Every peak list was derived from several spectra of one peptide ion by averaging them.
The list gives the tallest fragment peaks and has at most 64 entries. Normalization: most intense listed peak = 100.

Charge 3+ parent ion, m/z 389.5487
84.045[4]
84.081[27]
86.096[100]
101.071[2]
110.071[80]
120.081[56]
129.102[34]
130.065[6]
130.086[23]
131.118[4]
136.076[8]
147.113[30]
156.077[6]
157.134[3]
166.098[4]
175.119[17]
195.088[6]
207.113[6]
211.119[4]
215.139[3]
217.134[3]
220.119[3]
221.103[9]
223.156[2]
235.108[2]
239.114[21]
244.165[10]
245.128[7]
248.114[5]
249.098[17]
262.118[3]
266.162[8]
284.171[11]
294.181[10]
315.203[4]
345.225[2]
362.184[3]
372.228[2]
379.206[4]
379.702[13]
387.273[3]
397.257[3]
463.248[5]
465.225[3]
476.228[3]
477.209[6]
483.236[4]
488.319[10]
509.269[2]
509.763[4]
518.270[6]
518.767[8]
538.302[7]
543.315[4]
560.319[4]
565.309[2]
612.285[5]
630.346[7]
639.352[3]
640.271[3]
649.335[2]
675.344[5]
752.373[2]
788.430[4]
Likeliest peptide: IQHLDYLHK (very strong, 99%)
PTMs: none | Calculated mass: 1165.6244 Da | Intensity explained: 56% | Bonds covered: 7 of 8 | Order not fixed by the main ion series: I1-Q2
Fragment annotation:
y1: 147.11
y2: 284.17
y3: 397.26
y4: 560.32
y5: 675.34
y6: 788.43
y7^2+: 463.25
b3: 379.21
y1-H2O: 129.10
y1-NH3: 130.09
y2-H2O: 266.16
y8-H2O^2+: 518.27
y8-NH3^2+: 518.77
b3-NH3: 362.18
b6-H2O: 752.37
imm. Q-NH3: 84.05
imm. K-NH3: 84.08
imm. L/I: 86.10
imm. Q: 101.07
imm. H: 110.07
imm. Y: 136.08

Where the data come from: The sample comes from Escherichia coli. The fragmentation method was HCD.